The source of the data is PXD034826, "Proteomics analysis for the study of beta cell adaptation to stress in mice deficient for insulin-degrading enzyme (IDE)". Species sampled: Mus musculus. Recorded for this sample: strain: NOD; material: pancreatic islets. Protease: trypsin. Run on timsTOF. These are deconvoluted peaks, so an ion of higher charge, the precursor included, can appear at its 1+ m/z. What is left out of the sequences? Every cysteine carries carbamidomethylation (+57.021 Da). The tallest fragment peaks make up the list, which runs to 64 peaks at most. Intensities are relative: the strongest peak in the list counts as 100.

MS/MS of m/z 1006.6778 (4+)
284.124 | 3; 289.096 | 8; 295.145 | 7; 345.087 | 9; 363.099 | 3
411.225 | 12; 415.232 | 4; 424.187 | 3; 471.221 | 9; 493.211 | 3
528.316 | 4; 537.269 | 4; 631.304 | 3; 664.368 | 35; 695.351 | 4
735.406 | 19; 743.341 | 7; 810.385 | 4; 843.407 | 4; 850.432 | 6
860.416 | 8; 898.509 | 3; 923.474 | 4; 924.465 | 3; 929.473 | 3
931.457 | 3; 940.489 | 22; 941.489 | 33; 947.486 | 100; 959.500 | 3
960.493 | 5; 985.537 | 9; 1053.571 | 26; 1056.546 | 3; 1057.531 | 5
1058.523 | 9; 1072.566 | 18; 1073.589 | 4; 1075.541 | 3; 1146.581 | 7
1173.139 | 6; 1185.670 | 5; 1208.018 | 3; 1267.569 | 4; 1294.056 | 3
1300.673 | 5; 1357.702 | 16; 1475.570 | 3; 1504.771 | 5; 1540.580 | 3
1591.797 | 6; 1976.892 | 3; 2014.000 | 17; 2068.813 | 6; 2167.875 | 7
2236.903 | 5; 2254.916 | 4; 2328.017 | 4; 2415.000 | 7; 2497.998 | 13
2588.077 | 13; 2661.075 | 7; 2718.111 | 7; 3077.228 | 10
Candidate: DSCQGDSGGPVVCNGELQGIVSWGYGCAQPDAPGVYTK and a calcium ion in place of two protons (+37.947 Da), position not fixed by the fragments
How sure: low
Alternatives: none close
Neutral mass: 4022.682 Da
Explained peaks: {"411.23": "y3", "664.37": "y6", "735.41": "y7", "850.43": "y8", "947.49": "y9", "1075.54": "y10", "1146.58": "y11", "1267.57": "y23++", "363.10": "b3", "2068.81": "b20", "2167.88": "b21", "2254.92": "b22", "2498.00": "b24", "2661.08": "b25", "2718.11": "b26", "3077.23": "b29", "929.47": "y9-H2O", "1057.53": "y10-H2O", "1058.52": "y10-NH3", "345.09": "b3-H2O", "2236.90": "b22-H2O", "284.12": "PDA internal", "289.10": "CQ internal", "537.27": "PDAPGV internal"}